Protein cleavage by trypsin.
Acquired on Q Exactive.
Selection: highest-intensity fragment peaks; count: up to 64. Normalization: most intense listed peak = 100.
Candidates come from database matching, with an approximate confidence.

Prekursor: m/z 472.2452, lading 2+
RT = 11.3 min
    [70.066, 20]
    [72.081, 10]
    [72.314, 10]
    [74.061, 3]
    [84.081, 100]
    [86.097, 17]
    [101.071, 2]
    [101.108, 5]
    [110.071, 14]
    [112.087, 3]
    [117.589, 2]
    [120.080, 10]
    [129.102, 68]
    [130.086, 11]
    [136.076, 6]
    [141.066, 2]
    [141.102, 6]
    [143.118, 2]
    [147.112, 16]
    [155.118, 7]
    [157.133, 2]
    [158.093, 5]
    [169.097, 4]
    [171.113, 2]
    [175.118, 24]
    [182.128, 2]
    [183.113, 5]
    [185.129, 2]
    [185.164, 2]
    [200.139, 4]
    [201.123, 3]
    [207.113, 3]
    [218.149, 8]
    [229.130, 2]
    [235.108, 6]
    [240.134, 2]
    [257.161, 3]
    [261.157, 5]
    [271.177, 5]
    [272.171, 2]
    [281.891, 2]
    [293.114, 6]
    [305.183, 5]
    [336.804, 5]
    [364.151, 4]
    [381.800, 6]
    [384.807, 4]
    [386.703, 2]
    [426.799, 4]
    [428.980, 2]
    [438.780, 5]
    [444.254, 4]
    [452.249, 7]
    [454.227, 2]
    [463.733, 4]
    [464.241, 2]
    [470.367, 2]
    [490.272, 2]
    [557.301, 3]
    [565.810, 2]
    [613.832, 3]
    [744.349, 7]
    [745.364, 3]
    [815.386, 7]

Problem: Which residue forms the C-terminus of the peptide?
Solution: Lysine, symbol K.

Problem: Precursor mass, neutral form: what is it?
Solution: 942.476 Da = 2 × (m/z − 1.00728).

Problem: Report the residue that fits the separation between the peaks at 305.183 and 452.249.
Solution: Gap of 147.066 observed, consistent with residue mass 147.068 for phenylalanine (F).

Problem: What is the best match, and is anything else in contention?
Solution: KAYEFSAK
How sure: confident, 99%

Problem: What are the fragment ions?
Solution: 84.081 imm(K-NH3) | 101.108 a1 | 120.080 imm(F) | 129.102 y1-H2O | 130.086 y1-NH3 | 136.076 imm(Y) | 147.112 y1 | 182.128 b2-H2O | 183.113 b2-NH3 | 200.139 b2 | 201.123 y2-NH3 | 218.149 y2 | 305.183 y3 | 364.151 internal AYE | 452.249 y4 | 463.733 parent-NH3++ | 744.349 y6 | 815.386 y7

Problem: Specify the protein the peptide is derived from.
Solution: GTP pyrophosphokinase (relA, A0A0K2GGB9), residues 30 to 37.

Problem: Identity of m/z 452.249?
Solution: m/z 452.249 is due to y4, that is, the last 4 residues (FSAK), charge 1+.

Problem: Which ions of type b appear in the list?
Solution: b2.

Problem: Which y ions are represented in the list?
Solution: y1, y2, y3, y4, y6 and y7.